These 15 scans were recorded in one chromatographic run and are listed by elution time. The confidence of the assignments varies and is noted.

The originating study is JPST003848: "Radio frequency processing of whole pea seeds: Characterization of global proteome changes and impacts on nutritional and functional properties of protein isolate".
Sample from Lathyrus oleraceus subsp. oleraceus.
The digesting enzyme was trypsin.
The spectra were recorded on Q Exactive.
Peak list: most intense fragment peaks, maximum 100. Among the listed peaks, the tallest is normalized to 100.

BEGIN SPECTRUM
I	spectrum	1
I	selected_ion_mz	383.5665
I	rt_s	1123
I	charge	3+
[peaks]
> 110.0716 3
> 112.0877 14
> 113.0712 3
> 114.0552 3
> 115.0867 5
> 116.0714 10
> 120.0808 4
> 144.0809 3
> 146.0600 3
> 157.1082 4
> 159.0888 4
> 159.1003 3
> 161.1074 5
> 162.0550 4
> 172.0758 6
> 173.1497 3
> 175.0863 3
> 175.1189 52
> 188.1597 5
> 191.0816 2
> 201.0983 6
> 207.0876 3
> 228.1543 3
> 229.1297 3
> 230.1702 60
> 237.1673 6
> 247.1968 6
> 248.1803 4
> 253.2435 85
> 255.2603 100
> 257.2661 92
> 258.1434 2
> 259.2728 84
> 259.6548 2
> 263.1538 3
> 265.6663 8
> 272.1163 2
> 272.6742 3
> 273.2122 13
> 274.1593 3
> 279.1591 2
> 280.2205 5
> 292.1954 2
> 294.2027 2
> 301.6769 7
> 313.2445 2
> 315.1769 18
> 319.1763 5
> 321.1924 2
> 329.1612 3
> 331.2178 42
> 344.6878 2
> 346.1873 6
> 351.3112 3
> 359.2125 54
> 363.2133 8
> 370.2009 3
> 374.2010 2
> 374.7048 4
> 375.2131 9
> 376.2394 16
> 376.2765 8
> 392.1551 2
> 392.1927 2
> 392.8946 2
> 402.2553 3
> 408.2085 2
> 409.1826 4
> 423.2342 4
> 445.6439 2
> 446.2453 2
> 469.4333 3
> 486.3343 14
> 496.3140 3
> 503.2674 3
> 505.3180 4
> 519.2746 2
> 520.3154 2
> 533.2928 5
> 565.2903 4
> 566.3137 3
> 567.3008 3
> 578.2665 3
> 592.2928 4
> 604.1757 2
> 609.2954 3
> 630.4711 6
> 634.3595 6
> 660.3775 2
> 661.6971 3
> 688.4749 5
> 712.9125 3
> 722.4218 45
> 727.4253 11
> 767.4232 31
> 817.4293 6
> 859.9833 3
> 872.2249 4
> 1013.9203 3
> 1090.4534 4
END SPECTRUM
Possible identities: no peptide assigned

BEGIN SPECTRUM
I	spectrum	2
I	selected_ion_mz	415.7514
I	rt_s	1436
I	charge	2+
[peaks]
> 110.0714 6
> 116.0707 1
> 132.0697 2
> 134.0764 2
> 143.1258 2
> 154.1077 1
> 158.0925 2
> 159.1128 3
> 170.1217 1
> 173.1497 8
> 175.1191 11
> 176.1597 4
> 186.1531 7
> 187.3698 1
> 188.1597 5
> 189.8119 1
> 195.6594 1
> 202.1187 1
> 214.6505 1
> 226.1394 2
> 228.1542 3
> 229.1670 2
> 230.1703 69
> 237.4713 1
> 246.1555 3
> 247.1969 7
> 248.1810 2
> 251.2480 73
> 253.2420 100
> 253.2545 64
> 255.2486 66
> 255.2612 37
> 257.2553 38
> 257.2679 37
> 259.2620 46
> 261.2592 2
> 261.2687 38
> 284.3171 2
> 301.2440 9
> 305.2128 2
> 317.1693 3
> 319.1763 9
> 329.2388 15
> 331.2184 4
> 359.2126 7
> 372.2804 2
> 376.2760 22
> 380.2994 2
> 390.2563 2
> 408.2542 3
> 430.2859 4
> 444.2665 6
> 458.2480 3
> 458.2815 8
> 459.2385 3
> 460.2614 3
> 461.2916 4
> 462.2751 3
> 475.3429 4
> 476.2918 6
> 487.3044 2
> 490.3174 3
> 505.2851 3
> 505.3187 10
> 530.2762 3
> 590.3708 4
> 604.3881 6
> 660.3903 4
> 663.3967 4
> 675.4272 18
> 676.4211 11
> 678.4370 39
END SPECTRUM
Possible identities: unassigned

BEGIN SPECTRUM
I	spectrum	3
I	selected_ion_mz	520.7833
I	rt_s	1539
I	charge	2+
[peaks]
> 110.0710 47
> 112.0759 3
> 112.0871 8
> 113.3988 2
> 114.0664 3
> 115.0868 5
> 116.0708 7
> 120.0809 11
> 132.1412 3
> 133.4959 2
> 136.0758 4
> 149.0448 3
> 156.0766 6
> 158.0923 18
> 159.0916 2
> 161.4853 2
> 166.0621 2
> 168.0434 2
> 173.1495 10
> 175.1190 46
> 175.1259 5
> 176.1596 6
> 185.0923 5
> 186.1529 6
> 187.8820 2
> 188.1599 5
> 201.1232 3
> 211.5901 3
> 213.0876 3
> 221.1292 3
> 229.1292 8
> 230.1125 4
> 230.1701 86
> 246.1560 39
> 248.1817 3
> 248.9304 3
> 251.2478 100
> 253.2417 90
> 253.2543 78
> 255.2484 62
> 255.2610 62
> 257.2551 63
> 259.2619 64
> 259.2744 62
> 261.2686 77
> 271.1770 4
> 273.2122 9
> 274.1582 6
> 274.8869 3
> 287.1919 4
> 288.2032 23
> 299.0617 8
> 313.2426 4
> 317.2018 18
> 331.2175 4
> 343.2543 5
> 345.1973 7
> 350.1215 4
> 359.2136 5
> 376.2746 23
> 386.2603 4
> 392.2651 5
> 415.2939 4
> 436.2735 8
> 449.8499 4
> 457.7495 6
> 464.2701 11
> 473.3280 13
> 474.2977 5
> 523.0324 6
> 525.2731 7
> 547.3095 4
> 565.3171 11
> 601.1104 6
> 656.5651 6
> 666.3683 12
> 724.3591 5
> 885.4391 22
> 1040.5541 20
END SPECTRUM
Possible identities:
* (tmt)-SFTTEAR, likely, 75%
Labelled peaks: 175.12 = y1; 246.16 = y2; 724.36 = y6; 317.20 = b1; 464.27 = b2; 565.32 = b3; 666.37 = b4; 158.09 = y1-NH3; 229.13 = y2-NH3; 230.11 = y4-NH3(2+); 547.31 = b3-H2O; 436.27 = a2; 1040.55 = p; 112.09 = immonium R-NH3; 120.08 = immonium F; 230.17 = tag ion

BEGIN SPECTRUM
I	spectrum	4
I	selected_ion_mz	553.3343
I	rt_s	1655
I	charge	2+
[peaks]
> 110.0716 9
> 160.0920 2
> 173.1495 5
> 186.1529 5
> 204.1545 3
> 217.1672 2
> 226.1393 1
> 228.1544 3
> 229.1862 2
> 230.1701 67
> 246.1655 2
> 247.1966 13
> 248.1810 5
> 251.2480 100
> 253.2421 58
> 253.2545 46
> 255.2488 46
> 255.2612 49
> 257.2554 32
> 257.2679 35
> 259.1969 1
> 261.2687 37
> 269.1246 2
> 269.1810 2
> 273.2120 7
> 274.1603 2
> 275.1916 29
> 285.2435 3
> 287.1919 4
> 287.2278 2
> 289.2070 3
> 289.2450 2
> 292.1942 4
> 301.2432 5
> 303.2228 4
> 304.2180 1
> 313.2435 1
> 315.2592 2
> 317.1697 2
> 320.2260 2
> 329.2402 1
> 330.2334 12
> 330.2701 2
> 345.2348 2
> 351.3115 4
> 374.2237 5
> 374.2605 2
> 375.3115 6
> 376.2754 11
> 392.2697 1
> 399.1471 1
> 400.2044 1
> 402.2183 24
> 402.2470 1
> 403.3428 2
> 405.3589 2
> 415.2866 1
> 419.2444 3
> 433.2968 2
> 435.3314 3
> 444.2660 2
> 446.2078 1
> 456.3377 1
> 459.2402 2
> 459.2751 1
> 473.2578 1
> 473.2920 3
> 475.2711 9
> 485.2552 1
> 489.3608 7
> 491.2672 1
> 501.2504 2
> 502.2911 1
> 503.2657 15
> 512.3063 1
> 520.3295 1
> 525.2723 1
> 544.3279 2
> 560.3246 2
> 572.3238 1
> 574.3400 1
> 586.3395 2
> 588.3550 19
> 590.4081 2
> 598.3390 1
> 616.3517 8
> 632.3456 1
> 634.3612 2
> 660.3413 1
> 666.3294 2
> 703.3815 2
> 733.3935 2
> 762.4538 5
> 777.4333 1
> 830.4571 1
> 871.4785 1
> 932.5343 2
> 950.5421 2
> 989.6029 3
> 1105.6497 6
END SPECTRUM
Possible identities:
* (tmt)-GSVAEGK(tmt), toss-up, 45%
* (tmt)-VDAAGSK(tmt), long shot, 5%
More than one peptide fits the precursor and some of the fragments.
Labelled peaks (first sequence): 376.28 = y1; 433.30 = y2; 287.19 = b1; 374.22 = b2; 473.29 = b3; 544.33 = b4; 415.29 = y2-H2O; 616.35 = y4-NH3; 259.20 = a1; 230.17 = tag ion

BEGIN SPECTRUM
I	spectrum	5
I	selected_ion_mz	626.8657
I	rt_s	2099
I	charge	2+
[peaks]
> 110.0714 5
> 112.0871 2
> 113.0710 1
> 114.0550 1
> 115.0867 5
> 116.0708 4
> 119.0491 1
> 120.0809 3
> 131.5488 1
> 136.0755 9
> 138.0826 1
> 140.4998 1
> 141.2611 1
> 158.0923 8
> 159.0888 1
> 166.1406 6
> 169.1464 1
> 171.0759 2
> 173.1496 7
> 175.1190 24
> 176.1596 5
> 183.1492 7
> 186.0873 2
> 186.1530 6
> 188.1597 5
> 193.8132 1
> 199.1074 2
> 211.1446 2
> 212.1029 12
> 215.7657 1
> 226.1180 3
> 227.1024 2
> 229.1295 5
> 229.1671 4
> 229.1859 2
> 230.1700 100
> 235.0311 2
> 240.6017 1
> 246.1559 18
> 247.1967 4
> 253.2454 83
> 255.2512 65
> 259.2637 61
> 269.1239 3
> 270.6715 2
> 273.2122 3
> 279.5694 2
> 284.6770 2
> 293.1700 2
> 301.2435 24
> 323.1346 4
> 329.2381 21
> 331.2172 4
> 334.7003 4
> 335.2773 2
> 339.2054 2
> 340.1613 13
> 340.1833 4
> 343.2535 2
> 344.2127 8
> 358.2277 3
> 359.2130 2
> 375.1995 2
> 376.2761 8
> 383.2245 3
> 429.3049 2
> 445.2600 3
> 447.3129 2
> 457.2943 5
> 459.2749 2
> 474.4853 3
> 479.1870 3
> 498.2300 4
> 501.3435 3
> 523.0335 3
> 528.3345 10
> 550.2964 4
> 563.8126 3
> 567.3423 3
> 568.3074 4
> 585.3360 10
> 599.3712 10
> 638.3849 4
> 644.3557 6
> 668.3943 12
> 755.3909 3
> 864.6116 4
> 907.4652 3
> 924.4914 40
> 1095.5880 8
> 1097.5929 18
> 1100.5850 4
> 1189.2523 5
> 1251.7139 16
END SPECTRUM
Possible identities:
* (tmt)-VPNQPIEAR, likely, 70%
Labelled peaks: 175.12 = y1; 246.16 = y2; 375.20 = y3; 585.34 = y5; 293.17 = y5(2+); 924.49 = y8; 329.24 = b1; 668.39 = b4; 158.09 = y1-NH3; 229.13 = y2-NH3; 568.31 = y5-NH3; 907.47 = y8-NH3; 301.24 = a1; 339.21 = QPI internal; 340.16 = PNQ internal; 550.30 = PNQPI internal; 112.09 = immonium R-NH3; 230.17 = tag ion

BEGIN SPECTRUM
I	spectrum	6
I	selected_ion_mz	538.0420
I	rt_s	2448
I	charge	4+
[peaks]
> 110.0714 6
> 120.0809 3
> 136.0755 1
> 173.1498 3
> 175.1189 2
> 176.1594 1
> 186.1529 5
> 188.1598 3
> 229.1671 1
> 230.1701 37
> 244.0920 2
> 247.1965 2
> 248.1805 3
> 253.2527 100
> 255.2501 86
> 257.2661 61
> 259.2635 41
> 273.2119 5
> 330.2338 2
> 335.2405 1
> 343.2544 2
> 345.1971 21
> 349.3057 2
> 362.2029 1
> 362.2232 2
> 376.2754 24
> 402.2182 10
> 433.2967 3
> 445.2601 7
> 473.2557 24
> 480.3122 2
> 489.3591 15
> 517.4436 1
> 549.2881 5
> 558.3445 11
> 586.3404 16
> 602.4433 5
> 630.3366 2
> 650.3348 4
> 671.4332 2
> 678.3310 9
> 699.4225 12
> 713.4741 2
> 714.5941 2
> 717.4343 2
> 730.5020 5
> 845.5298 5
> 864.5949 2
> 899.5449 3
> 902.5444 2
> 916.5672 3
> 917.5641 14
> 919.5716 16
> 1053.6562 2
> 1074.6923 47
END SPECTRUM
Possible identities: unidentified

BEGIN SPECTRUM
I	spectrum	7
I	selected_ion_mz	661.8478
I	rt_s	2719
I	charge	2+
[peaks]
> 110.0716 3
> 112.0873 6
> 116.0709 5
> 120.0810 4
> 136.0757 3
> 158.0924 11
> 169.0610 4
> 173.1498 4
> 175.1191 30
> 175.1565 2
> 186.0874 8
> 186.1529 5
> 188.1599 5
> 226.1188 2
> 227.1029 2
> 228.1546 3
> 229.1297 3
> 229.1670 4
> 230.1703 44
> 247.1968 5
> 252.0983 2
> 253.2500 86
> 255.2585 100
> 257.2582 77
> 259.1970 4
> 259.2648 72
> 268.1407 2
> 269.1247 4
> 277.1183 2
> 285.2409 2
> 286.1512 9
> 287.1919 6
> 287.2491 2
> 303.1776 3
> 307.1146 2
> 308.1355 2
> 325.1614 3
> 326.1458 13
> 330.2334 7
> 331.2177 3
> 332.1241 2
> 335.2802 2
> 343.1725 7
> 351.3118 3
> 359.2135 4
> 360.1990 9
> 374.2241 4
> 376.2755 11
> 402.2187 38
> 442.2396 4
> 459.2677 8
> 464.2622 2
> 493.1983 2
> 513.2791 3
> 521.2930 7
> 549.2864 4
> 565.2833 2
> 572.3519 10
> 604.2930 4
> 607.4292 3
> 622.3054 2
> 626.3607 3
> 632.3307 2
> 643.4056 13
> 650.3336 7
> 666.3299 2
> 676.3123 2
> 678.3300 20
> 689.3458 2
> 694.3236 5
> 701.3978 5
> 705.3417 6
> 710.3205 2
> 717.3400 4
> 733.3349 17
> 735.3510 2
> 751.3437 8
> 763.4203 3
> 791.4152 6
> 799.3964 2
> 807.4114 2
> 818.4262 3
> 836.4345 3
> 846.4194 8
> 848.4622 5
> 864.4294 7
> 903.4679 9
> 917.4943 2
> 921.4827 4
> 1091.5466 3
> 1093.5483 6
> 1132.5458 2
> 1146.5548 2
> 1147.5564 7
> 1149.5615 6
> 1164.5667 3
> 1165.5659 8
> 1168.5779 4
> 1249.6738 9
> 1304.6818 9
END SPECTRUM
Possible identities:
* (tmt)-TAEM(ox)WRQR, toss-up, 40%
* (tmt)-GATIGC(mmts)RVDR, long shot, 15%
More than one peptide fits the precursor and some of the fragments.
Labelled peaks (first sequence): 175.12 = y1; 303.18 = y2; 331.22 = b1; 678.33 = b4; 158.09 = y1-NH3; 286.15 = y2-NH3; 650.33 = a4; 112.09 = immonium R-NH3; 230.17 = tag ion

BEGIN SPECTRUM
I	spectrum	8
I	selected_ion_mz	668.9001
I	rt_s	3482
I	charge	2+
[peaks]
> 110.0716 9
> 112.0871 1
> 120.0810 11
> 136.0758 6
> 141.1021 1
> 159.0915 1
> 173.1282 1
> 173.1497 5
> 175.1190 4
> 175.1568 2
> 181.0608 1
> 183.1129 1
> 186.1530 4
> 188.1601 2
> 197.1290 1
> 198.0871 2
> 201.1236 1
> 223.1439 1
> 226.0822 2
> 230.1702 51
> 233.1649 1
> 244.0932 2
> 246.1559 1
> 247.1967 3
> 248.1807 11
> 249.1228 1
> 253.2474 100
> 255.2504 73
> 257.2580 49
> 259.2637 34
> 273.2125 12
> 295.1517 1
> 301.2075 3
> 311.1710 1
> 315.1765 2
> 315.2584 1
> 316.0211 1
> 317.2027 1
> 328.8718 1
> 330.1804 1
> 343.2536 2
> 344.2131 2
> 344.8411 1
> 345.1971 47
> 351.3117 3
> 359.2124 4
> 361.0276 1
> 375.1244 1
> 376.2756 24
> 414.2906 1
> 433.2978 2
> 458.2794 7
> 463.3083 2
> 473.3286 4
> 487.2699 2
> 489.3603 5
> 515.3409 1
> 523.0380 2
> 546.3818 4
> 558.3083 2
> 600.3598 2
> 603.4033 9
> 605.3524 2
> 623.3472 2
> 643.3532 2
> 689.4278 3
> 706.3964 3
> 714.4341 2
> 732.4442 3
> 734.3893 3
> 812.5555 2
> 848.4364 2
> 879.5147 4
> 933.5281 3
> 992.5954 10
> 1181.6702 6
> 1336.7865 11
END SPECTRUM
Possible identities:
* (tmt)-IDFENLK(tmt), very likely, 90%
Calculated mass: 1335.7804 Da | Share of listed intensity explained: 24%
Labelled peaks: 376.28 = y1; 489.36 = y2; 603.40 = y3; 732.44 = y4; 879.51 = y5; 343.25 = b1; 458.28 = b2; 605.35 = b3; 734.39 = b4; 848.44 = b5; 714.43 = y4-H2O; 315.26 = a1; 706.40 = a4; 1336.79 = p; 120.08 = immonium F; 230.17 = tag ion

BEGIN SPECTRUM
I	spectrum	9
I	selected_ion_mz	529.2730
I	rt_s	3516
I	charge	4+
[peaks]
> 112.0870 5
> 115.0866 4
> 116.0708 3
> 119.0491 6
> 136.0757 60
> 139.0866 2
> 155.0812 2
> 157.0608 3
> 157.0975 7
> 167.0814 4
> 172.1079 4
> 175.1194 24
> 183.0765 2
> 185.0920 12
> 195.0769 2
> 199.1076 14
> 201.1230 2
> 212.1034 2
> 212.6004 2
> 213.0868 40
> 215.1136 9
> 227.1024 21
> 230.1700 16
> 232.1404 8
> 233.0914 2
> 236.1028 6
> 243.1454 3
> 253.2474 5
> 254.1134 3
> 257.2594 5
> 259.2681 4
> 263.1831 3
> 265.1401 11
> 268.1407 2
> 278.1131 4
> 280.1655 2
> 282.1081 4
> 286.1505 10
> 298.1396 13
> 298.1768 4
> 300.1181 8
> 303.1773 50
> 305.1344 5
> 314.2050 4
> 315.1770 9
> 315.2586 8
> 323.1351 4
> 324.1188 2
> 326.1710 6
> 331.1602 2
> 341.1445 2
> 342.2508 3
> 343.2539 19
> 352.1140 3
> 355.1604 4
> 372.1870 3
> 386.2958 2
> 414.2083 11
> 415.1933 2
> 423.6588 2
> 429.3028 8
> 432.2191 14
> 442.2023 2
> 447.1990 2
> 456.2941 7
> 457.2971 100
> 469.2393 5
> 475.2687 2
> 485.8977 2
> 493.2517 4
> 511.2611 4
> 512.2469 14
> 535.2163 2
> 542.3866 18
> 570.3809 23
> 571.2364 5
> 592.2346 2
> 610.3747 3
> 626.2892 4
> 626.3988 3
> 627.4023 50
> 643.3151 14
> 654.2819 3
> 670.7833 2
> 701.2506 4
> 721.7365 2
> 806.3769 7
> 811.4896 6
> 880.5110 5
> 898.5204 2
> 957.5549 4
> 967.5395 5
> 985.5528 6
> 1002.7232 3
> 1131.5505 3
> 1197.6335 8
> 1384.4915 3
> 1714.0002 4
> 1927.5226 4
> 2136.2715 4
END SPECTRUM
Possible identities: no reliable match

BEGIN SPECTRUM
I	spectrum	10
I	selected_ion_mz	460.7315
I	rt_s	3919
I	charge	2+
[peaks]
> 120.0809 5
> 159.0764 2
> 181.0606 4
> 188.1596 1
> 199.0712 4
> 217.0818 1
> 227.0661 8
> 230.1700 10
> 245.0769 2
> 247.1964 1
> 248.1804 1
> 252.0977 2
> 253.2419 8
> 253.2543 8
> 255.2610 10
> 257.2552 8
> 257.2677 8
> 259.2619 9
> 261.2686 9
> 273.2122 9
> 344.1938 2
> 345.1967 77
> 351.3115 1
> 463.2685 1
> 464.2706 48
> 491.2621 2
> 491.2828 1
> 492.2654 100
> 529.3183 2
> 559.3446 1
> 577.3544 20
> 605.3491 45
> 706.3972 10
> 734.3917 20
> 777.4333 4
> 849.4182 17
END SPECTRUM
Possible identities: unassigned

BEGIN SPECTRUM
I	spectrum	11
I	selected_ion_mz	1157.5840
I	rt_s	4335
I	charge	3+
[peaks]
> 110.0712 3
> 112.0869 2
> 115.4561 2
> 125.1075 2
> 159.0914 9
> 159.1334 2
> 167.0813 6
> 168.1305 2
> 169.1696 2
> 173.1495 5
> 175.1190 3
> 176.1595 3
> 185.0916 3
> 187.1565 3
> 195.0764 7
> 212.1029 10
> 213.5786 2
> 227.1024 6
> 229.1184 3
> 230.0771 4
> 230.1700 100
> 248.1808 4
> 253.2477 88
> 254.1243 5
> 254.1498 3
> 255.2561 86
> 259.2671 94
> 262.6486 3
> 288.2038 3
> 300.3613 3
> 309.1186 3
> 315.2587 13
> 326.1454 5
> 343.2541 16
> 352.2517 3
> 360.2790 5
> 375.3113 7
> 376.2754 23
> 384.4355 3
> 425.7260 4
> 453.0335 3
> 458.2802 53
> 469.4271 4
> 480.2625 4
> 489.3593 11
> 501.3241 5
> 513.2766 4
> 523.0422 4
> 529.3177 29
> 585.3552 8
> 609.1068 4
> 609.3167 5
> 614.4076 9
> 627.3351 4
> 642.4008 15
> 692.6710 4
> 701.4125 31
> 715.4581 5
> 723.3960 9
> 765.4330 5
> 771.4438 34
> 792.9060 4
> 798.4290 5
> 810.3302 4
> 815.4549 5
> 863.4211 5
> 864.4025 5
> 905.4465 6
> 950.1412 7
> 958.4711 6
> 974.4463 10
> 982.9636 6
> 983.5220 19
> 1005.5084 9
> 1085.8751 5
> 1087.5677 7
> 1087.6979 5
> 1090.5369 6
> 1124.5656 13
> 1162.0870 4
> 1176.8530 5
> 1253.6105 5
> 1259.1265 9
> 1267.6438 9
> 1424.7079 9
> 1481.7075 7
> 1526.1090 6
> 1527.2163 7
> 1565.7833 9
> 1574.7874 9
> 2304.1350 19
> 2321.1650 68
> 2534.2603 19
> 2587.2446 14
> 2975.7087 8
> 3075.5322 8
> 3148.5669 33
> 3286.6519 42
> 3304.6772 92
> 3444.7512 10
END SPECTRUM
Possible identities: no confident match

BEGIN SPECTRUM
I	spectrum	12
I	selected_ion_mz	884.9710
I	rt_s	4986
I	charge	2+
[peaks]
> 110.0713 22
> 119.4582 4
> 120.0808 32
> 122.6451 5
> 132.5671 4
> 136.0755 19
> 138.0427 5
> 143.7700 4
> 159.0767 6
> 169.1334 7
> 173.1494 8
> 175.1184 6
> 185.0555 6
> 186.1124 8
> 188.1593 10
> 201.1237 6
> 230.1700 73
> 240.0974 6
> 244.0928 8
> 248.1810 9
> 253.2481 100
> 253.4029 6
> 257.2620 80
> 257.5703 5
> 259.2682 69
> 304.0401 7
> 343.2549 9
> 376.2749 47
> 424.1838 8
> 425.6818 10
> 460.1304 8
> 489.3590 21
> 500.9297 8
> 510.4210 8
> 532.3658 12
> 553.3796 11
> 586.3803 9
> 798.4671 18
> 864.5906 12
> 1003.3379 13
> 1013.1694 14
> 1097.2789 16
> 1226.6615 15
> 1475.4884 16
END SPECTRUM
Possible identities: not identified

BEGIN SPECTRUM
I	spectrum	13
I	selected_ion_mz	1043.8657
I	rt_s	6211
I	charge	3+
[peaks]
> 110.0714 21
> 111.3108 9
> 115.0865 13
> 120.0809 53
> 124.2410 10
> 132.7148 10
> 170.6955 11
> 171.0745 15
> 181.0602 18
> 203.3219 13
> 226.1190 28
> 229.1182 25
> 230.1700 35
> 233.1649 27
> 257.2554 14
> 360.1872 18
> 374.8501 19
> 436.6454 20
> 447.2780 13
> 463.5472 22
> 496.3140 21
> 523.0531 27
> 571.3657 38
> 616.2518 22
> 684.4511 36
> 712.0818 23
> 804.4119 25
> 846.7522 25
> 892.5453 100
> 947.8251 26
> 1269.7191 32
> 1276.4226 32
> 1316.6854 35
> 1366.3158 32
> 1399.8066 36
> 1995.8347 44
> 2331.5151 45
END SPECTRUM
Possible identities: unassigned

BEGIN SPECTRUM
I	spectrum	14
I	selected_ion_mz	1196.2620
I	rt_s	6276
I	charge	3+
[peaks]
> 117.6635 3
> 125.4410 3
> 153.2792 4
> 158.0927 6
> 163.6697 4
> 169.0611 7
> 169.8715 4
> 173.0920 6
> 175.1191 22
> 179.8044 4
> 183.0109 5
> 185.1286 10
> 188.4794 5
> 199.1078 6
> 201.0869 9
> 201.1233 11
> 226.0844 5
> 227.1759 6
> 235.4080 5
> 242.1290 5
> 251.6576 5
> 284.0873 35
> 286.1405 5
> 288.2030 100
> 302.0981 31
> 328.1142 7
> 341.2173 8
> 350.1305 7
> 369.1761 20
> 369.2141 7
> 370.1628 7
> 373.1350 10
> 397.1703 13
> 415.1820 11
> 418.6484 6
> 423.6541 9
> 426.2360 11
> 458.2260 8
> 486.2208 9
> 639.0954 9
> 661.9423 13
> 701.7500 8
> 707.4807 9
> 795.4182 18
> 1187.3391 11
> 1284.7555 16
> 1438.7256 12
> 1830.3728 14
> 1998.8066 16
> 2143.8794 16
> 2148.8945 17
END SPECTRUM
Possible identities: unknown

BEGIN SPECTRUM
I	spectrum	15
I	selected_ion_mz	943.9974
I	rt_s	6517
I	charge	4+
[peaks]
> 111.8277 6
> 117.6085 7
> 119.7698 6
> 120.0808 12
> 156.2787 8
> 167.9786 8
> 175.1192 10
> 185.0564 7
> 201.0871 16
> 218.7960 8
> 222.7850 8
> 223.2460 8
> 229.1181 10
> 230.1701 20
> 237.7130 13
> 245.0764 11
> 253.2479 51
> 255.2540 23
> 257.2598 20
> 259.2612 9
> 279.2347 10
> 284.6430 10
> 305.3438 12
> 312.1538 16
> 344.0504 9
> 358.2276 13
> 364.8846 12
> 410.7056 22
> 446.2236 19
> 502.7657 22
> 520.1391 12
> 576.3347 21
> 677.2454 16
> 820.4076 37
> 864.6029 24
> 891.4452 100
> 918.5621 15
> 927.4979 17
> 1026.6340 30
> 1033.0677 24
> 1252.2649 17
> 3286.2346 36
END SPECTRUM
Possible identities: no confident match